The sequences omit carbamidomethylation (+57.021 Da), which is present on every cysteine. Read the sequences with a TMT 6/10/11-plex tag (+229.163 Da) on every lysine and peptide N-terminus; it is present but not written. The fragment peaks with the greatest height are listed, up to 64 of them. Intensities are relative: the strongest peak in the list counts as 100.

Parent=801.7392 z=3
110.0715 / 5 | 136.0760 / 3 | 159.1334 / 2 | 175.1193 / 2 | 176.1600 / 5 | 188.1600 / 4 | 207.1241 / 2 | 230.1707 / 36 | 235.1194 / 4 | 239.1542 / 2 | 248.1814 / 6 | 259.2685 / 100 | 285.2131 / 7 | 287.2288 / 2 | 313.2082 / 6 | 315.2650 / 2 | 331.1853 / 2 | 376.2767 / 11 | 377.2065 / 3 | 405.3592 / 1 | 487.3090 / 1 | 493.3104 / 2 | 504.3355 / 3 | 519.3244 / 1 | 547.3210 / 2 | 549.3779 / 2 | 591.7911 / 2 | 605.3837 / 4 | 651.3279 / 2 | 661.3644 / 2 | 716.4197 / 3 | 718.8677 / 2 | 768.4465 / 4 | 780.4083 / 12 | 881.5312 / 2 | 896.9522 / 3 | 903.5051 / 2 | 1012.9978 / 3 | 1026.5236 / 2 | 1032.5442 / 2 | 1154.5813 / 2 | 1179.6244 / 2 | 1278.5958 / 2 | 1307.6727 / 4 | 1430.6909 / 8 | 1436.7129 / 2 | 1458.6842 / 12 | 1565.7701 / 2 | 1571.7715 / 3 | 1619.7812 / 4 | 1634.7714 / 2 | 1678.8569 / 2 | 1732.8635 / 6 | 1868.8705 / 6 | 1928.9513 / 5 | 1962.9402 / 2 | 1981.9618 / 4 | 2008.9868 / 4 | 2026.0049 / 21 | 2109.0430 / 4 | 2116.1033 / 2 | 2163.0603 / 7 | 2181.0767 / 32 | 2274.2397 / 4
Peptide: M(ox)PHNLEEQFEIYTQK + a sodium ion in place of a proton (+21.982 Da) (site open)
Probability: 40%
Precursor neutral mass: 2402.196 Da
Matched peaks:
mz,ion
376.2767,y1 +K
504.3355,y2 +Q
605.3837,y3 +T
768.4465,y4 +Y
881.5312,y5 +I
1179.6244,y7 +FE(na)
1307.6727,y8 +Q
718.8677,y9^2 +E
1565.7701,y10 +E
1678.8569,y11 +L
896.9522,y12^2 +N
377.2065,b1 +M(ox)
487.3090,y2-NH3
2008.9868,y14-H2O
547.3210,b3-CH4SO
661.3644,b4-CH4SO
1458.6842,b10-CH4SO
1571.7715,b11-CH4SO
780.4083,prec-CH4SO^3
110.0715,immonium H
136.0760,immonium Y
230.1707,tag ion

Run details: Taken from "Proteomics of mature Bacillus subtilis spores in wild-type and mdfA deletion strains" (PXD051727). This sample is of Bacillus subtilis PY79 origin. Recorded for this sample: strain: PY79; material: mature spores; extract: high pH reversed-phase peptide fraction; fraction: 4. Enzyme used for proteolysis: trypsin. The mass spectrometer was Orbitrap Fusion.